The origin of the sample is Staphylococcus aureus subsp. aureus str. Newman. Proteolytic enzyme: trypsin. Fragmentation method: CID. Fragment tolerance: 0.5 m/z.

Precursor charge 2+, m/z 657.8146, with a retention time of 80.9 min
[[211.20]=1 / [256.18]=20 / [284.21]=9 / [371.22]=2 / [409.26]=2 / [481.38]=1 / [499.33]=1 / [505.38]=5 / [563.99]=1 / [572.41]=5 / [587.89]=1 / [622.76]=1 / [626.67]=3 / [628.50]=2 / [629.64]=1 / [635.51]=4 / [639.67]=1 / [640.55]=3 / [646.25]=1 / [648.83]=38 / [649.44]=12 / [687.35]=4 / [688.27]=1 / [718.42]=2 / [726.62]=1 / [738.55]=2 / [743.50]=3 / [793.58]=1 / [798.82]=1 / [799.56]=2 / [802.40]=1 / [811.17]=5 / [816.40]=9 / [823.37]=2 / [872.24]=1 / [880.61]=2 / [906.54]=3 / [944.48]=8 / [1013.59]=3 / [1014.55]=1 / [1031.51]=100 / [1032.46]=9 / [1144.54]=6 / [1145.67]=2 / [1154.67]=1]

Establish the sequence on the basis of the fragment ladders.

Precursor record: m/z 657.8146 | charge 2+ | neutral mass 1313.615 Da.

y series (read from the C-terminus; start 19.018, water plus a proton):
y? 409.26: +390.24 = a gap, left open
y? 572.41: +163.15 = Y
y? 687.35: +114.94 = D
y? 816.40: +129.05 = E
y? 944.48: +128.08 = K/Q
y? 1031.51: +87.03 = S
y? 1144.54: +113.03 = L/I
From the last y ion to the intact peptide (MH+): 170.08 = L/I with the terminal +57.02

Start at 1.007 (a proton) and follow the b series from the N-terminus:
b2 284.21: +283.20 = a mass that would fit P + W
b3 371.22: +87.01 = S
b? 743.50: +372.28 = possibly W + W
b? 906.54: +163.04 = Y
Subtracting water and the last b ion from MH+: 390.07 = a gap, left open

That gives (cam)-LLS(K/Q)EDY<gap 390.24>; these steps do not settle the rest. Read L as L or I.

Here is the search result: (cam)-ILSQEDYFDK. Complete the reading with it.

FDK weighs 390.190, for the gap of 390.24.
Its calculated mass is 1313.614 Da, and the precursor gives 1313.615.

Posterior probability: 85%
Fragment annotation:
  256.18 a2
  284.21 b2
  371.22 b3
  409.26 y3
  572.41 y4
  648.83 p-H2O++
  687.35 y5
  688.27 y5 iso1
  743.50 b6
  816.40 y6
  906.54 b7
  944.48 y7
  1013.59 y8-H2O
  1031.51 y8
  1032.46 y8 iso1
  1144.54 y9
  1145.67 y9 iso1